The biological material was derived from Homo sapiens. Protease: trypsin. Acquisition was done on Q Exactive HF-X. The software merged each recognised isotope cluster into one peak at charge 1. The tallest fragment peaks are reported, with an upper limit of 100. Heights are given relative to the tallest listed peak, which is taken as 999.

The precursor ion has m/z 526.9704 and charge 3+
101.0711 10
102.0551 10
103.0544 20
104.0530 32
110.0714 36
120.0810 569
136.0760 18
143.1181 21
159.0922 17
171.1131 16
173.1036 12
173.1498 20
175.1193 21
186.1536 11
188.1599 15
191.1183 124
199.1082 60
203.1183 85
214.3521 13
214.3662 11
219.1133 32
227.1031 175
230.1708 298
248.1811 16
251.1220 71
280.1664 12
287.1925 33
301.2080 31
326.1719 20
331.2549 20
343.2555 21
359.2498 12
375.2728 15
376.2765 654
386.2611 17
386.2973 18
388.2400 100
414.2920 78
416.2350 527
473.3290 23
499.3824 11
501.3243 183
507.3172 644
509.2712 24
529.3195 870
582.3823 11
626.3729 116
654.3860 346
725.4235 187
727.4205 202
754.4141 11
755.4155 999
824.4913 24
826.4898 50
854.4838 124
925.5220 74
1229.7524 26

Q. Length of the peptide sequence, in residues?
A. The peptide is 10 residues long.

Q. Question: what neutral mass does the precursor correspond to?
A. Neutral mass = 3 × (m/z − 1.00728) = 1577.889 Da.

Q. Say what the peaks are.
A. {"y1": 376.2765, "y2": 507.3172, "y3": 654.3860, "y4": 725.4235, "y5": 824.4913, "b1": 287.1925, "b2": 416.2350, "b3": 529.3195, "b4": 626.3729, "b5": 755.4155, "b6": 854.4838, "b7": 925.5220, "y1-NH3": 359.2498, "a2": 388.2400, "a3": 501.3243, "a5": 727.4205, "a6": 826.4898, "VA-CO internal": 143.1181, "VA internal": 171.1131, "AF-CO internal": 191.1183, "PE-CO internal": 199.1082, "AF internal": 219.1133, "PE internal": 227.1031, "PEV internal": 326.1719, "Imm-E": 102.0551, "Imm-M": 104.0530, "Imm-F": 120.0810, "intact tag": 230.1708}

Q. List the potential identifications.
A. [TMT6plex]-GEIPEVAFMK[TMT6plex] 99%